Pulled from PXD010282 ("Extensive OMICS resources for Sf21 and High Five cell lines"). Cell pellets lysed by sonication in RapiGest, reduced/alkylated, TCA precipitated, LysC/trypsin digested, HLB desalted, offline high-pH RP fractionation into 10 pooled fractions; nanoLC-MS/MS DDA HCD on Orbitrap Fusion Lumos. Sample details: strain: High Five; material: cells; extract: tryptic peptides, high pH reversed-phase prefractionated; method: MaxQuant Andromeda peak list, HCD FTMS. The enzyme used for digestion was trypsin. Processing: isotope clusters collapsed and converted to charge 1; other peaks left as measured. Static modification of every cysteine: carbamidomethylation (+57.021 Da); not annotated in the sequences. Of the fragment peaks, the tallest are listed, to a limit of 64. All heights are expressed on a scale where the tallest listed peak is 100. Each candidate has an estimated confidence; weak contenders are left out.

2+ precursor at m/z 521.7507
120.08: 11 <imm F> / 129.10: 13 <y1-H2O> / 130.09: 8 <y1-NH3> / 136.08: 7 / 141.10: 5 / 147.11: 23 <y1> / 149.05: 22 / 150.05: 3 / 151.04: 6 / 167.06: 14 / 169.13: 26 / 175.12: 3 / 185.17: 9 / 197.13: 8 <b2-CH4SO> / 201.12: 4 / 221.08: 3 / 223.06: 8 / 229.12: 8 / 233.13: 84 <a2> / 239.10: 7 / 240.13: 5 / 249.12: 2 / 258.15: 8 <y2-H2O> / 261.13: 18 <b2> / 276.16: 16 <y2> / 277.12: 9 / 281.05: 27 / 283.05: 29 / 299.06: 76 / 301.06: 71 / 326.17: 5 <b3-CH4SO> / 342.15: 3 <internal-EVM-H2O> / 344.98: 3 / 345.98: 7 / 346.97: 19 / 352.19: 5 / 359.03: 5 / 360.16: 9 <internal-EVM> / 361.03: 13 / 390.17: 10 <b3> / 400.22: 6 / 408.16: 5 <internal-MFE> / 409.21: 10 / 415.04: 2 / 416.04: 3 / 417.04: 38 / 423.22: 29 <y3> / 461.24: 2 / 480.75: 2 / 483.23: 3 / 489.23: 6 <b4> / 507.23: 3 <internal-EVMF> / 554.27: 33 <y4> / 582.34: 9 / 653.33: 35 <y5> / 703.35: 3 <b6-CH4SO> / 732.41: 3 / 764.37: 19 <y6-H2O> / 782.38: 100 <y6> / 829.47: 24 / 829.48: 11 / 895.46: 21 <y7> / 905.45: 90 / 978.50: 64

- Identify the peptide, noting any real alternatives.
  M(+15.99)IEVMFEK
Reliability: 0.99